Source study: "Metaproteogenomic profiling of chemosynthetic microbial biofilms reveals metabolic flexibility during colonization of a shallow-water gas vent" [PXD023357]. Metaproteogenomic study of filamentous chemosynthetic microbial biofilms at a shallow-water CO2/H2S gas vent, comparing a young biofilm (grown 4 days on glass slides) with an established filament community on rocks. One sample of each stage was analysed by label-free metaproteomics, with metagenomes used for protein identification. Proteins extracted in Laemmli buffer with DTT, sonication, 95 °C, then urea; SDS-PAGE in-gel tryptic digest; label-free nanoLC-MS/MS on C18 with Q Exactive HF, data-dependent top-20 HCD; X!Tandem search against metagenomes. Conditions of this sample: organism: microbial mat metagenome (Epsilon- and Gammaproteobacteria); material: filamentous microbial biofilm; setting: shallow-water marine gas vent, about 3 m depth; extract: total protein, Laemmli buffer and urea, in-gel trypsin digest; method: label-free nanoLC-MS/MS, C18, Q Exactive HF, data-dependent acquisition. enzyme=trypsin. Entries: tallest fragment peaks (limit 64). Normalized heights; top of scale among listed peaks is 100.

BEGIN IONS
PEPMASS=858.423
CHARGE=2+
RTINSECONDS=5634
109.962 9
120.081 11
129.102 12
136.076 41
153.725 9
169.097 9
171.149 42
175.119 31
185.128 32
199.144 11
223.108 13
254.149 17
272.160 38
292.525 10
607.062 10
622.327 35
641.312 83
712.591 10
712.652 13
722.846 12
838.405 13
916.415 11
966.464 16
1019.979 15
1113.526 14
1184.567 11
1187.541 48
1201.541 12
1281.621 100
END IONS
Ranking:
- LASYPAFQTDGKFDR - 0.99
Modifications: none; Elemental formula: C78H114N20O24; Theoretical neutral mass: 1714.8315 Da; Bonds covered: 9 of 14; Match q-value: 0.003; Precursor neutral mass: 1714.831 Da
Fragment assignments: 120.08 imm(F) | 136.08 imm(Y) | 169.10 internal PA | 175.12 y1 | 185.13 b2 | 254.15 b3-H2O | 272.16 b3 | 622.33 y5 | 641.31 y11^2 | 722.85 y12^2 | 838.41 y7 | 966.46 y8 | 1113.53 y9 | 1184.57 y10 | 1281.62 y11